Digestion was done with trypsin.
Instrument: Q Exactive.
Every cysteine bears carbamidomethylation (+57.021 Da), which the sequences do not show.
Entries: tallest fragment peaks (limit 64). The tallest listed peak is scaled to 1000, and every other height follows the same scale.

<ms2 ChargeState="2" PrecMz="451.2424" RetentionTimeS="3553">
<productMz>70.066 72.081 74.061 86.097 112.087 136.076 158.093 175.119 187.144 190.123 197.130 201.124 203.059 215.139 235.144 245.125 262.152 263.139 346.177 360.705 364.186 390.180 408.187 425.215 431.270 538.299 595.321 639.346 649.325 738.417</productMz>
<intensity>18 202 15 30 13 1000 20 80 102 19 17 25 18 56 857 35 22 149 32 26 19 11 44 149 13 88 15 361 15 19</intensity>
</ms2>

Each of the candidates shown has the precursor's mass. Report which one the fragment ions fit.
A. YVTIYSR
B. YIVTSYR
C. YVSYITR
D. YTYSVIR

Answer: A

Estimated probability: 0.99
Assigned peaks: 72.081: immonium V | 74.061: immonium T | 86.097: immonium L/I | 112.087: immonium R-NH3 | 136.076: immonium Y | 158.093: y1-NH3 | 175.119: y1 | 187.144: int TI-CO | 197.130: int TI-H2O | 201.124: int VT | 215.139: int TI | 235.144: a2 | 262.152: y2 | 263.139: b2 | 346.177: b3-H2O | 360.705: y6-H2O++ | 364.186: b3 | 408.187: y3-NH3 | 425.215: y3 | 538.299: y4 | 639.346: y5 | 738.417: y6